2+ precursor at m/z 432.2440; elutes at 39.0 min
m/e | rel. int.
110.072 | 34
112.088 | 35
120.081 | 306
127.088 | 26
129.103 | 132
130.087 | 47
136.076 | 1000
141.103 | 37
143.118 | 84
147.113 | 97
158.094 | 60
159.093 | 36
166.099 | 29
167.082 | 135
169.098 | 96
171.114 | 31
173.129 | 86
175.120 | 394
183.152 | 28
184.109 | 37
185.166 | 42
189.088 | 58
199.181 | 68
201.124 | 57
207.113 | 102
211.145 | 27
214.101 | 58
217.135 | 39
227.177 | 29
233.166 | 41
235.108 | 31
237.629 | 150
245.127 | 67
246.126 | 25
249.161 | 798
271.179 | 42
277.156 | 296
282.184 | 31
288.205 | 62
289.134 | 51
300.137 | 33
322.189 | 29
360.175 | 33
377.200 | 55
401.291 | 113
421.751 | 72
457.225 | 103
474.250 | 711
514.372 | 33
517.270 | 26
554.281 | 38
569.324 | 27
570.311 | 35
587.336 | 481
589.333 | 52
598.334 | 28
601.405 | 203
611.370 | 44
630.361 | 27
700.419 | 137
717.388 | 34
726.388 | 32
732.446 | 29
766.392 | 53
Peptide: YLLPAMR
Assignment confidence: high
Could also be: none in contention
Mods: none; Elemental formula: C40H66N10O9S; Theoretical neutral mass: 862.4735 Da; Matched intensity: 65%; Measured neutral mass: 862.473 Da; Order not fixed by the main ion series: A5-M6
Peak assignments:
112.088	immonium R-NH3
136.076	immonium Y
141.103	internal PA-CO
158.094	y1-NH3
169.098	internal PA
175.120	y1
183.152	internal LP-CO
199.181	internal LL-CO
211.145	internal LP
227.177	internal LL
237.629	y4²⁺
249.161	a2
277.156	b2
282.184	internal LPA
289.134	y2-NH3
300.137	internal PAM
360.175	y3-NH3
377.200	y3
457.225	y4-NH3
474.250	y4
570.311	y5-NH3
587.336	y5
700.419	y6

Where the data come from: Digested with trypsin. Ion dissociation was performed by HCD.